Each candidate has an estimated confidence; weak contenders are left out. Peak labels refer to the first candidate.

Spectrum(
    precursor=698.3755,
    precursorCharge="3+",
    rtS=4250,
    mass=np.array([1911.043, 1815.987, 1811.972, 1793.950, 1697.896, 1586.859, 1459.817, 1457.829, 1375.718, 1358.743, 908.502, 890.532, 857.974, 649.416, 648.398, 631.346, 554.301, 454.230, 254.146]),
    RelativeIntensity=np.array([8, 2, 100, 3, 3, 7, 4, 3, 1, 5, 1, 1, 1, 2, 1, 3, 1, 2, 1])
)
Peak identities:
648.398 y5
890.532 y7 +IE
1358.743 y11
1457.829 y12 +V
1586.859 y13 +E
857.974 y14++ +Q
1811.972 y15 +P
1911.043 y16 +V
1697.896 y14-NH3
1793.950 y15-H2O
254.146 a3
454.230 int. VPQE
Best match: [-17.0265]-QAVPQEVVTMHIEPLYKK
Est. probability: 90%
PTMs: cyclisation to pyroglutamate on the N-terminus
Monoisotopic mass: 2092.1027 Da
Share of listed intensity explained: 91%
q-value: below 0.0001
From protein: PAS domain S-box-containing protein (SAMN05444388_105270, A0A1M7BGP5)

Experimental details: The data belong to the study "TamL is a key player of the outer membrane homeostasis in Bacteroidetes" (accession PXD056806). Sampled organism(s): Flavobacterium johnsoniae. The sample: medium: CYE medium. Protease used: trypsin. Spectra from timsTOF Pro.